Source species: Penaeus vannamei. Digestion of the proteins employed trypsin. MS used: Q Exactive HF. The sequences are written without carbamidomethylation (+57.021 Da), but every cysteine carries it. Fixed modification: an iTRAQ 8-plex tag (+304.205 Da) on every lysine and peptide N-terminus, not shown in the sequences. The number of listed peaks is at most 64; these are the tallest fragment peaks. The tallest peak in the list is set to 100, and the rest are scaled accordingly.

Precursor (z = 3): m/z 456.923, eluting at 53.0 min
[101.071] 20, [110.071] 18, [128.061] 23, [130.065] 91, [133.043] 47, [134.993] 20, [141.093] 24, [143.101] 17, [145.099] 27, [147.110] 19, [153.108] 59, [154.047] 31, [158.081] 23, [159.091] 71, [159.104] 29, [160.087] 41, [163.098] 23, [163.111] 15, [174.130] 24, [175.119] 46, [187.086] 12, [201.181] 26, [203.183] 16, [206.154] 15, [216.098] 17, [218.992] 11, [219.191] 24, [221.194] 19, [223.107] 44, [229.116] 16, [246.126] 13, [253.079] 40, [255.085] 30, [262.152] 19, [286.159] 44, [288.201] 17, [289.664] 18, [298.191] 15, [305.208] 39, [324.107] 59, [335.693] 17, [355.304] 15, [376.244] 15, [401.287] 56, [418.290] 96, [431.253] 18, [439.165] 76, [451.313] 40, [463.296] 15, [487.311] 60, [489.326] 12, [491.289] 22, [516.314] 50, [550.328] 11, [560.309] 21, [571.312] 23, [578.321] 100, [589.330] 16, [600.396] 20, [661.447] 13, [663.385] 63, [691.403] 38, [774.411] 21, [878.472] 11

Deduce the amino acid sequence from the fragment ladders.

The precursor ion (m/z 456.923, charge 3+) has a neutral mass of 1367.747 Da.

Stepping through the y ions from the C-terminus, beginning from water plus a proton (19.018):
y1 175.119: +156.101 = R
y2 288.201: +113.082 = L/I
y3 401.287: +113.086 = L/I
y4 516.314: +115.027 = D
y5 663.385: +147.071 = F
y7 878.472: +215.087 = tentatively N + T, or Q + S, order unknown
MH+ exceeds the last y ion by 490.28, corresponding to W with the terminal +304.21

b ladder, read from the N-terminal end, beginning with a proton (1.007):
b1 491.289: +490.282 = W with the terminal +304.21
b2 578.321: +87.032 = S

Between the cleavages of b 578.321 and y 663.385, by the precursor mass: 128.06 = Q

The peptide comes out as WSQFDLLR, calculated mass 1367.750 Da. The ladders do not distinguish L from I.

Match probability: 0.99
What each peak is:
101.07  imm Q
159.09  imm W
175.12  y1+
288.20  y2+
401.29  y3+
463.30  a1+
491.29  b1+
516.31  y4+
550.33  a2+
560.31  b2-H2O+
578.32  b2+
663.39  y5+
774.41  y6-NH3+
878.47  y7+